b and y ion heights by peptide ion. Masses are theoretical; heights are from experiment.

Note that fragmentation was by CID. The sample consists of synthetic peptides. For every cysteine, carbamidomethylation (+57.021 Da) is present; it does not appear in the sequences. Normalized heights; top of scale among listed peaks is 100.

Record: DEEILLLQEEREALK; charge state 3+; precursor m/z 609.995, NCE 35
245.077   12 "b2"
260.197   1 "y2"
308.692   1 "y5^2"
331.234   1 "y3"
373.214   1 "y6^2"
374.119   12 "b3"
437.735   2 "y7^2"
460.277   1 "y4"
487.203   8 "b4"
501.764   7 "y8^2"
558.306   10 "y9^2"
600.288   4 "b5"
614.848   1 "y10^2"
616.378   1 "y5"
671.390   59 "y11^2"
713.372   2 "b6"
727.932   45 "y12^2"
745.420   1 "y6"
749.375   1 "b12^2"
784.894   2 "b13^2"
792.454   100 "y13^2"
826.456   1 "b7"
841.436   1 "b14^2"
856.975   1 "y14^2"
874.463   1 "y7"
954.514   1 "b8"
1002.521   1 "y8"
1083.557   1 "b9"
1115.605   1 "y9"
1212.599   1 "b10"

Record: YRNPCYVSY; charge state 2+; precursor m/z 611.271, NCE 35
182.081   7 "y1"
269.113   55 "y2"
320.172   5 "b2"
346.153   1 "b5^2"
368.182   9 "y3"
427.684   2 "b6^2"
434.215   7 "b3"
477.219   19 "b7^2"
520.735   77 "b8^2"
531.245   7 "y4"
531.267   7 "b4"
691.276   11 "y5"
691.298   11 "b5"
788.328   6 "y6"
854.361   24 "b6"
902.371   6 "y7"
953.430   100 "b7"
1040.462   17 "b8"
1058.472   1 "y8"

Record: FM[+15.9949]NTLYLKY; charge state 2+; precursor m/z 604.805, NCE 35
182.081   11 "y1"
295.111   33 "b2"
310.176   100 "y2"
350.207   1 "y5^2"
409.154   12 "b3"
423.260   57 "y3"
510.202   15 "b4"
514.268   29 "b8^2"
531.270   5 "y8^2"
586.324   95 "y4"
623.286   21 "b5"
699.408   24 "y5"
786.349   33 "b6"
800.455   21 "y6"
899.433   94 "b7"
914.498   99 "y7"
1027.528   25 "b8"
1061.534   6 "y8"

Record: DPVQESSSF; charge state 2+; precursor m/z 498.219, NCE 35
166.086   68 "y1"
213.087   4 "b2"
253.118   34 "y2"
312.155   8 "b3"
340.150   18 "y3"
427.182   45 "y4"
440.214   46 "b4"
556.225   20 "y5"
569.257   43 "b5"
656.289   32 "b6"
684.284   15 "y6"
743.321   27 "b7"
783.352   3 "y7"
830.353   100 "b8"
880.405   1 "y8"

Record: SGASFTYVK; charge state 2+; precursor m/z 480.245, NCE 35
145.061   12 "b2"
147.113   8 "y1"
216.098   29 "b3"
246.181   8 "y2"
303.130   18 "b4"
329.184   1 "y5^2"
372.700   1 "y6^2"
408.219   21 "y7^2"
409.245   15 "y3"
436.729   2 "y8^2"
450.198   8 "b5"
510.292   35 "y4"
551.246   4 "b6"
657.361   67 "y5"
714.309   4 "b7"
744.393   100 "y6"
813.378   17 "b8"
815.430   46 "y7"
872.451   6 "y8"

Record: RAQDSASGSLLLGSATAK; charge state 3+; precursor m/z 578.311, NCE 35
218.150   2 "y2"
228.146   1 "b2"
236.119   1 "b4^2"
239.137   1 "y5^2"
315.154   1 "b6^2"
319.198   7 "y3"
324.190   1 "y7^2"
356.204   1 "b3"
358.670   1 "b7^2"
380.732   2 "y8^2"
387.180   1 "b8^2"
390.235   6 "y4"
430.696   2 "b9^2"
437.274   1 "y9^2"
471.231   1 "b4"
477.267   13 "y5"
480.790   1 "y10^2"
487.239   10 "b10^2"
509.301   1 "y11^2"
534.288   70 "y6"
543.781   37 "b11^2"
552.817   2 "y12^2"
558.263   3 "b5"
588.335   1 "y13^2"
600.323   100 "b12^2"
628.833   30 "b13^2"
629.300   30 "b6"
631.851   2 "y14^2"
647.372   20 "y7"
672.349   13 "b14^2"
689.365   1 "y15^2"
707.868   12 "b15^2"
716.332   1 "b7"
753.394   2 "y16^2"
758.392   10 "b16^2"
760.456   14 "y8"
773.354   2 "b8"
793.910   3 "b17^2"
860.386   2 "b9"
873.540   1 "y9"
960.572   1 "y10"
973.470   5 "b10"
1017.594   1 "y11"
1086.554   3 "b11"
1104.626   1 "y12"
1199.638   1 "b12"
1377.722   1 "y15"

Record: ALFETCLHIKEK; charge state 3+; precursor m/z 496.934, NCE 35
147.113   1 "y1"
185.128   7 "b2"
259.171   1 "y4^2"
276.155   1 "y2"
327.700   1 "y5^2"
332.197   2 "b3"
384.242   1 "y6^2"
404.250   1 "y3"
461.239   2 "b4"
464.258   1 "y7^2"
486.734   1 "b8^2"
514.781   5 "y8^2"
517.334   1 "y4"
543.276   1 "b9^2"
562.287   1 "b5"
579.303   7 "y9^2"
652.837   100 "y10^2"
671.845   1 "b11^2"
709.379   2 "y11^2"
722.318   1 "b6"
767.477   1 "y6"
835.402   1 "b7"
927.508   1 "y7"
1028.556   1 "y8"
1213.640   1 "b10"

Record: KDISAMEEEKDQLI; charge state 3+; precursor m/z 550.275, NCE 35
179.110   1 "b3^2"
222.626   1 "b4^2"
244.129   1 "b2"
245.186   1 "y2"
258.145   1 "b5^2"
323.665   1 "b6^2"
357.213   1 "b3"
373.208   1 "y6^2"
373.245   1 "y3"
388.186   1 "b7^2"
437.729   1 "y7^2"
452.708   2 "b8^2"
488.271   1 "y4"
502.251   1 "y8^2"
515.282   2 "b5"
517.229   2 "b9^2"
567.771   1 "y9^2"
581.276   1 "b10^2"
603.290   1 "y10^2"
616.366   2 "y5"
638.790   1 "b11^2"
646.323   2 "b6"
702.819   16 "b12^2"
703.348   14 "y12^2"
745.409   2 "y6"
759.361   100 "b13^2"
760.861   19 "y13^2"
775.365   2 "b7"
874.452   1 "y7"
904.408   1 "b8"
1003.494   1 "y8"
1033.451   1 "b9"
1161.546   1 "b10"
1276.573   1 "b11"
1404.631   1 "b12"

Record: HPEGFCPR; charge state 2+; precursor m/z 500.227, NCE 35
175.119   1 "y1"
211.095   1 "b4^2"
235.119   32 "b2"
272.172   1 "y2"
290.139   1 "y4^2"
318.650   1 "y5^2"
364.162   1 "b3"
383.171   1 "y6^2"
413.171   1 "b7^2"
421.183   1 "b4"
431.697   100 "y7^2"
432.202   100 "y3"
568.251   1 "b5"
579.271   2 "y4"
636.292   33 "y5"
728.282   1 "b6"
765.335   42 "y6"
825.335   1 "b7"
862.388   23 "y7"

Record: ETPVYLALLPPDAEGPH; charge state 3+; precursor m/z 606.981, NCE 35
220.100   1 "y4^2"
231.098   1 "b2"
253.130   3 "y2"
310.151   3 "y3"
313.132   1 "y6^2"
328.150   1 "b3"
361.659   1 "y7^2"
410.185   95 "y8^2"
427.219   1 "b4"
439.194   2 "y4"
466.727   7 "y9^2"
510.231   5 "y5"
523.269   3 "y10^2"
558.788   14 "y11^2"
590.282   8 "b5"
615.330   2 "y12^2"
625.258   2 "y6"
696.862   6 "y13^2"
703.366   11 "b6"
722.310   11 "y7"
746.396   6 "y14^2"
774.403   9 "b7"
794.922   6 "y15^2"
819.363   100 "y8"
845.446   2 "y16^2"
887.487   26 "b8"
932.447   3 "y9"
1000.571   16 "b9"
1045.531   1 "y10"
1097.624   1 "b10"
1116.568   1 "y11"
1194.677   1 "b11"
1229.652   1 "y12"
1309.704   1 "b12"

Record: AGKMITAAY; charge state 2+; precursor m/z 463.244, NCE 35
182.081   61 "y1"
251.146   1 "b5^2"
253.118   19 "y2"
257.161   4 "b3"
301.670   1 "b6^2"
324.155   5 "y3"
337.189   2 "b7^2"
372.707   22 "b8^2"
388.201   6 "b4"
399.215   1 "y7^2"
425.203   33 "y4"
427.726   2 "y8^2"
501.285   45 "b5"
538.287   3 "y5"
602.333   11 "b6"
669.328   3 "y6"
673.370   21 "b7"
744.407   100 "b8"
797.423   1 "y7"
854.444   1 "y8"

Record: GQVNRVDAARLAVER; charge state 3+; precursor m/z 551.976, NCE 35
175.119   6 "y1"
186.087   2 "b2"
278.154   1 "b5^2"
285.156   1 "b3"
294.179   1 "y5^2"
304.162   1 "y2"
372.230   1 "y6^2"
385.201   1 "b7^2"
399.199   1 "b4"
403.230   2 "y3"
407.748   1 "y7^2"
420.720   1 "b8^2"
443.267   100 "y8^2"
456.238   1 "b9^2"
474.267   6 "y4"
500.780   3 "y9^2"
534.289   9 "b10^2"
555.300   1 "b5"
587.351   9 "y5"
626.349   5 "b12^2"
628.365   1 "y11^2"
654.368   1 "b6"
675.884   9 "b13^2"
685.387   2 "y12^2"
734.921   1 "y13^2"
740.405   29 "b14^2"
769.395   55 "b7"
814.489   1 "y7"
840.432   1 "b8"
885.526   1 "y8"
911.469   1 "b9"
1067.570   1 "b10"
1099.622   1 "y10"
1180.655   1 "b11"
1255.723   1 "y11"